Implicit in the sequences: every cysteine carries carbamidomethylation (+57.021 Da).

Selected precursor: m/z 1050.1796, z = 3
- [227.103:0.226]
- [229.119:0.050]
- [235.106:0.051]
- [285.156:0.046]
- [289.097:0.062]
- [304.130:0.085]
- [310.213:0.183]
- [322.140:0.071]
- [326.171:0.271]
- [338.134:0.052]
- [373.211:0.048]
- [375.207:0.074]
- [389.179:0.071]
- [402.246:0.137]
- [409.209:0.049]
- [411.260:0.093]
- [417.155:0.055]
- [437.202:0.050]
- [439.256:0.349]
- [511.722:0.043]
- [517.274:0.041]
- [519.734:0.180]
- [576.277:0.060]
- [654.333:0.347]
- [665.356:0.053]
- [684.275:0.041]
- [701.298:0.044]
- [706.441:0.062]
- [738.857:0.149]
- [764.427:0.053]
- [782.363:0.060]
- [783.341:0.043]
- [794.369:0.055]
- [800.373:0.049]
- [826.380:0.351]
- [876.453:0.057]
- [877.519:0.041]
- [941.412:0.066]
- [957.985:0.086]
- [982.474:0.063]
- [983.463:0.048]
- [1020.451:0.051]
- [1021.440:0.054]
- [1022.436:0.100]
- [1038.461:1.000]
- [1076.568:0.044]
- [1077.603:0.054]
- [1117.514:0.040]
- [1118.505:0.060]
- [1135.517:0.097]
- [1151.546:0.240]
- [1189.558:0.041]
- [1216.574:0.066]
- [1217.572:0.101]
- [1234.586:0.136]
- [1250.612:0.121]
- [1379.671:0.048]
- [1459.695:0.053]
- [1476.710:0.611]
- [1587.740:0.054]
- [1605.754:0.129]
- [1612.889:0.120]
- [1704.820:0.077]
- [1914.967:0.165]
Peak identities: y3 at 402.246, y4 at 517.274, y5 at 654.333, y7 at 826.380, y8 at 941.412, y9 at 1038.461, y9^2 at 519.734, y10 at 1151.546, y10^2 at 576.277, y11 at 1250.612, y13 at 1476.710, y13^2 at 738.857, y14 at 1605.754, y15 at 1704.820, y17 at 1914.967, y17^2 at 957.985, b2 at 235.106, b3 at 322.140, b9 at 1022.436, b10 at 1135.517, b11 at 1234.586, y9-H2O at 1020.451, y9-NH3 at 1021.440, y13-NH3 at 1459.695, y14-H2O at 1587.740, y14-H2O^2 at 794.369, b3-H2O at 304.130, b10-H2O at 1117.514, b10-NH3 at 1118.505, b11-H2O at 1216.574, b11-NH3 at 1217.572, internal EP at 227.103, internal VE at 229.119, internal NGL at 285.156, internal CQ at 289.097, internal LVP at 310.213, internal VEP at 326.171, internal CQQ at 417.155, internal PIVE at 439.256
Best candidate: YASICQQNGLVPIVEPEVLPDGDHDLNR, very strong
Molecular formula: C136H214N38O46S | Calculated monoisotopic mass: 3147.5295 Da | Mass error: -4.0 ppm | Matched intensity: 81% | Cleavages seen: 16 of 27 | From protein: Fructose-bisphosphate aldolase (M513_00518, A0A085MNM9) | Organism: Trichuris suis | Precursor neutral mass: 3147.517 Da

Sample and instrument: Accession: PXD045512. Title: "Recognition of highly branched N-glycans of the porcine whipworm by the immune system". Taxon: Trichuris suis. Peptides were generated by digestion with trypsin. Measurements were performed with Q Exactive as the instrument.